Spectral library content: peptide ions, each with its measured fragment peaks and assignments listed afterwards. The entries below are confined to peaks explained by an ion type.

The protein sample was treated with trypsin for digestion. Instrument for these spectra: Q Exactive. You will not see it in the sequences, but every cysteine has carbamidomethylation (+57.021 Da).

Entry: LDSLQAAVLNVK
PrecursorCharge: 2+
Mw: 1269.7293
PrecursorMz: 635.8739
mz: [101.0699,115.0869,129.1025,130.0866,143.0820,147.1132,172.1084,185.1652,200.1033,200.1401,201.1241,203.0667,213.1600,214.1192,228.1347,229.1187,242.1506,246.1814,284.1974,298.1404,311.1727,316.1511,327.2032,329.1832,343.1986,355.2337,360.2253,370.2097,398.2386,400.2207,411.2233,444.2079,456.2824,473.3094,570.3275,572.3781,643.4180,714.4537,825.4877,842.5109,955.5905,1042.6218]
I: [25,3,24,16,5,27,6,5,16,8,61,13,9,6,35,100,41,24,7,80,5,66,25,9,21,8,48,12,9,5,5,5,8,57,3,25,33,52,32,24,3,4]
annotation: ["Q immonium","internal-AA-CO","y1-H2O","y1-NH3","internal-AA","y1","internal-QA-CO","internal-VL-CO","internal-QA","internal-LN-CO","a2","internal-DS","internal-VL","internal-NV","internal-LN","b2","internal-LQ","y2","internal-AVL","b3-H2O","internal-SLQ-H2O","b3","internal-VLN","internal-SLQ","y3-NH3","internal-AAVL","y3","internal-QAAV","internal-AVLN","internal-SLQA","b4-H2O","internal-DSLQ","y4-NH3","y4","y11-H2O++","y5","y6","y7","y8-NH3","y8","y9","y10"]
Confidence in the match: near certain